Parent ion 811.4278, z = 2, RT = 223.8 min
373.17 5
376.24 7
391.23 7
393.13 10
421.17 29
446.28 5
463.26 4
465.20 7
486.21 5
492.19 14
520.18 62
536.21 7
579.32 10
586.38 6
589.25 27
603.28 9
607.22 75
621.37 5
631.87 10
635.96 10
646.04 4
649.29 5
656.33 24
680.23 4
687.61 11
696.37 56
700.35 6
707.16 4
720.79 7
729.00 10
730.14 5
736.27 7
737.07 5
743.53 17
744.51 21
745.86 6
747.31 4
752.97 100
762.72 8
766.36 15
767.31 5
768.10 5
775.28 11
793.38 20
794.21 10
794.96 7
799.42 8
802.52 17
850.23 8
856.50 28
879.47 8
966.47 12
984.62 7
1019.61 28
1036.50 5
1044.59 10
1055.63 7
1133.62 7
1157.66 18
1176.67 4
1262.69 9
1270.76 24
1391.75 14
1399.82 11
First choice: [TMT6plex]-ESPLSLYNEELV (almost certain, 99%)
PTMs: a TMT 6/10/11-plex tag on the N-terminus
Formula: C70[13C]4H117N14[15N]O25
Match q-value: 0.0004
Source protein: Argininosuccinate synthase (Ass1, P09034)
Location: 364-375
Organism: Rattus norvegicus
Measured neutral mass: 1620.841 Da
Order not fixed by the main ion series: E1-S2, P3-L4, L11-V12
Marked peaks:
  446.28 b2
  603.28 y5
  656.33 b4
  743.53 b5
  766.36 y6
  767.31 y6 M+1
  802.52 precursor-H2O^2
  856.50 b6
  879.47 y7
  966.47 y8
  1019.61 b7
  1133.62 b8
  1176.67 y10
  1262.69 b9
  1391.75 b10

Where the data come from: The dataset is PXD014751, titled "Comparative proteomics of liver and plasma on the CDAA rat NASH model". Sample organism: Rattus norvegicus. The sample was digested using trypsin. Instrument and fragmentation method: Orbitrap Fusion Lumos, CID. The fragment scans are low resolution (about ±0.5 m/z).